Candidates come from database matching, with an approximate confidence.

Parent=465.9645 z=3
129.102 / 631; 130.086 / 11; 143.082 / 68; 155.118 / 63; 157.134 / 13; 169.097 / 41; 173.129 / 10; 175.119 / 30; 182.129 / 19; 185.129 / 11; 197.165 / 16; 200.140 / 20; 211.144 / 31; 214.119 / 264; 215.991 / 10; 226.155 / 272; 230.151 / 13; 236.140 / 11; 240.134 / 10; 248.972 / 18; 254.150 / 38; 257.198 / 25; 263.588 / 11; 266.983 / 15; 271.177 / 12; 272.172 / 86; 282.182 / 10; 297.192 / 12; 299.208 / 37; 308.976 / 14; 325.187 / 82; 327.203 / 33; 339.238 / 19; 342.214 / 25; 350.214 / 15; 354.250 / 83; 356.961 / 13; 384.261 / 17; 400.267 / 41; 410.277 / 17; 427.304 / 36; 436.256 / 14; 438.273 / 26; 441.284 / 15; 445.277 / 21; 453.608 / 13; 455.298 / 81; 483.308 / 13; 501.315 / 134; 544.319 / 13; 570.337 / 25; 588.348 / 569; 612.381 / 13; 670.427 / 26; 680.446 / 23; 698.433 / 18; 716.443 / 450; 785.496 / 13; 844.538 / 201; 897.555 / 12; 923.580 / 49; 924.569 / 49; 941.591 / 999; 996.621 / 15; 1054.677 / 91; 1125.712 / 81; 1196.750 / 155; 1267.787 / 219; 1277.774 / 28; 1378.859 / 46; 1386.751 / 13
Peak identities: 941.59 y8, 588.35 y5, 716.44 y6, 226.16 int(PK), 214.12 int(AAA), 1267.79 y12, 844.54 y7, 1196.75 y11, 501.32 y4, 1054.68 y9, 272.17 y2, 354.25 int(PKK), 325.19 b4-NH3, 1125.71 y10, 455.30 b5, 143.08 int(AA), 924.57 y8-NH3, 923.58 y8-H2O, 400.27 y3, 254.15 b3-NH3, 427.30 a5, 327.20 int(TKP), 211.14 int(LP), 175.12 y1, 670.43 int(PKKSTK), 438.27 b5-NH3, 257.20 int(KK), 342.21 b4, 570.34 y5-H2O, 680.45 b7, 445.28 int(KKST), 200.14 b2, 182.13 b2-H2O, 339.24 int(LPK), 698.43 y6-H2O, 410.28 int(ALPK), 996.62 b10, 441.28 int(PKKS), 350.21 y6-NH3 2+, 157.13 int(AL-CO), 483.31 y4-H2O, 230.15 int(TK), 271.18 b3, 185.13 int(AL), 282.18 int(ALP)
Top candidate: KAAALPKKSTKPR
How sure: 99%
PTMs: none
Chemical formula: C62H114N20O16
Error: -0.4 ppm
Bond coverage: 12 of 12
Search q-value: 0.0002
Protein: Adenosine kinase (adk-1, Q93934)
Precursor neutral mass: 1394.872 Da
Termini: one end was not made by the enzyme
Order not fixed by the main ion series: none

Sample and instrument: The biological source of the sample is Caenorhabditis elegans. The sample: strain: syp-4::ha(ie29); gfp::cosa-1(meIs8); genotype: HA-tagged SYP-4, GFP-tagged COSA-1; material: meiotic nuclei from germline; time: young adult (48 hours after L1); medium: peptone-enriched nematode growth medium with E. coli OP50; treatment: bait: anti-HA antibody (SYP-4::HA); extract: anti-HA immunoprecipitation, in-gel digestion. Proteins were cut into peptides with chymotrypsin.